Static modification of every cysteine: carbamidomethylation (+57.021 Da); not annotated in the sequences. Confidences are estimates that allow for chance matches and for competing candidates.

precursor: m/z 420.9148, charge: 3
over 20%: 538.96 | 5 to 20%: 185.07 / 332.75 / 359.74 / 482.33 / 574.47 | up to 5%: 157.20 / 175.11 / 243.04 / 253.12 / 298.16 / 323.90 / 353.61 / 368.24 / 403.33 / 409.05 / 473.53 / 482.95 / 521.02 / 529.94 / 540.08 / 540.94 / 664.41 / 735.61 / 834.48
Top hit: LALEVAPTYKR [99%]
Formula: C58H97N15O16
Calculated monoisotopic mass: 1259.7238 Da
Precursor mass error: -1.0 ppm
Share of listed intensity explained: 81%
Bond coverage: 7 of 10
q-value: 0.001
Fragment annotation:
* 175.11 = y1
* 664.41 = y5
* 332.75 = y5++
* 368.24 = y6++
* 834.48 = y7
* 482.33 = y8++
* 538.96 = y9++
* 574.47 = y10++
* 185.07 = b2
* 298.16 = b3
* 529.94 = y9-H2O++

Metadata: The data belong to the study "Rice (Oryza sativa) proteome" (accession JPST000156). The sample was taken from Oryza sativa. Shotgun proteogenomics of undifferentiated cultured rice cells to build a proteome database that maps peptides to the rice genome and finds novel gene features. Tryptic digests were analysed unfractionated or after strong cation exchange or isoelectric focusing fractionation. Sample details: material: undifferentiated cultured cells; extract: tryptic digest. The peptides come from proteins digested with trypsin. Mass spectrometer: LTQ Orbitrap. Fragments were measured at unit resolution, so match them within 0.5 m/z.